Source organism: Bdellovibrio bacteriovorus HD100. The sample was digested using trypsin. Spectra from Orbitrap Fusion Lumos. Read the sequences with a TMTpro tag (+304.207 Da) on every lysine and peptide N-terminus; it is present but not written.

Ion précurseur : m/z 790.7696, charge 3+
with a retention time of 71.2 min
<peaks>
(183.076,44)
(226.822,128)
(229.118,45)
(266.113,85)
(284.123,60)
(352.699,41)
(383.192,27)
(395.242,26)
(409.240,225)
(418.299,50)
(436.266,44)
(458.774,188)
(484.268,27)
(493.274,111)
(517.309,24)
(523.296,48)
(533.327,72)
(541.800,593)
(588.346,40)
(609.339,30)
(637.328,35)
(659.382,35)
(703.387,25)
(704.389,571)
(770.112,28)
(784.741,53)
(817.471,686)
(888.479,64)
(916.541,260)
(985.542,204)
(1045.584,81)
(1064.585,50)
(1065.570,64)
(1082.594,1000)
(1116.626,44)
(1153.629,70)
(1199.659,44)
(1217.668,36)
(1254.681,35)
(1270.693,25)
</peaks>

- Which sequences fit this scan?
  IDGNLVEATAPPAGTAAAIASR
Match confidence: almost certain, 99%
Competing matches: none close

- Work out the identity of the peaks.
  229.118	internal-VE
418.299	b1
484.268	y11-H2O 2+
493.274	y11 2+
517.309	y5
533.327	b2
541.800	y12 2+
588.346	y6
659.382	y7
704.389	b4
817.471	b5
916.541	b6
985.542	y11
1045.584	b7
1064.585	y12-H2O
1065.570	y12-NH3
1082.594	y12
1116.626	b8
1153.629	y13
1199.659	b9-H2O
1217.668	b9
1254.681	y14
1270.693	b10-H2O

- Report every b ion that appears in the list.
  b1, b2, b4, b5, b6, b7, b8 and b9.

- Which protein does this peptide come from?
  Type IV pilus biogenesis protein PilB (pilB, Q6MMW4), residues 216 to 237.

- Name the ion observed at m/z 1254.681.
  The peak at m/z 1254.681 comes from y14, that is, the last 14 residues (TAPPAGTAAAIASR), charge 1+.